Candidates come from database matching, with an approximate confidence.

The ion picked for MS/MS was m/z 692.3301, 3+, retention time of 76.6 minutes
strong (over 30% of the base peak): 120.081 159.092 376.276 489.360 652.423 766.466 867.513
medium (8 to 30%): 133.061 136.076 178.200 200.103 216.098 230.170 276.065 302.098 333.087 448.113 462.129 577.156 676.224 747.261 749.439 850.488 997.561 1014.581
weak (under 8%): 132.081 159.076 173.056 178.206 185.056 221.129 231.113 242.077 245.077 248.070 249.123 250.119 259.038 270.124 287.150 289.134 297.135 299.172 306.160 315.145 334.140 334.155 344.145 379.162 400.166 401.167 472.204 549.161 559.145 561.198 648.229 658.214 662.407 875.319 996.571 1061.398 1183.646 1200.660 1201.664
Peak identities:
m/z 120.081: imm. F
m/z 136.076: imm. Y
m/z 159.092: imm. W
m/z 173.056: internal-GD
m/z 200.103: internal-AQ
m/z 216.098: internal-TN
m/z 221.129: internal-FT-CO
m/z 230.170: cleaved tag
m/z 231.113: internal-FT-H2O
m/z 245.077: internal-DE
m/z 248.070: a2
m/z 249.123: internal-FT
m/z 276.065: b2
m/z 287.150: internal-QW-CO
m/z 299.172: internal-VAQ
m/z 302.098: internal-GDE
m/z 306.160: internal-WF-CO
m/z 315.145: internal-QW
m/z 333.087: b3
m/z 334.155: internal-WF
m/z 344.145: internal-DEV
m/z 376.276: y1
m/z 379.162: internal-TNY
m/z 401.167: internal-GDEV
m/z 448.113: b4
m/z 462.129: internal-C[Carbamidomethyl]GDE
m/z 489.360: y2
m/z 549.161: a5
m/z 559.145: b5-H2O
m/z 577.156: b5
m/z 648.229: a6
m/z 652.423: y3
m/z 658.214: b6-H2O
m/z 676.224: b6
m/z 747.261: b7
m/z 749.439: y4-NH3
m/z 766.466: y4
m/z 850.488: y5-NH3
m/z 867.513: y5
m/z 875.319: b8
m/z 996.571: y6-H2O
m/z 997.561: y6-NH3
m/z 1014.581: y6
m/z 1061.398: b9
m/z 1200.660: y7
m/z 1201.664: y7 isotope
First choice: DC[Carbamidomethyl]GDEVAQWFTNYLK[TMT6plex]
Match probability: 0.99
PTMs: carbamidomethylation on C2 and a TMT 6/10/11-plex tag on K15; Matched intensity: 87%; Backbone bonds with an ion: 13 of 14; Source protein: Mitochondrial amidoxime reducing component 2 (Mtarc2, Q922Q1); Precursor neutral mass: 2073.968 Da; Order taken from the database: D1-C2

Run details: Organism of origin: Mus musculus. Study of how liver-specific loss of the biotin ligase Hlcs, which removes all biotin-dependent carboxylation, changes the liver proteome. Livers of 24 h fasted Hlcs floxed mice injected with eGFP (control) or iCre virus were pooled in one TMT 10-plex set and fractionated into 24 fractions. The sample: run type: fraction series; material: liver; genotype: Hlcs floxed; time: 24 h fasted; tmt mix: eGFP-injected control and iCre-injected Hlcs liver knockout; fraction: 3. The enzyme used for digestion was trypsin. Data were collected with HCD fragmentation on Orbitrap Fusion Lumos.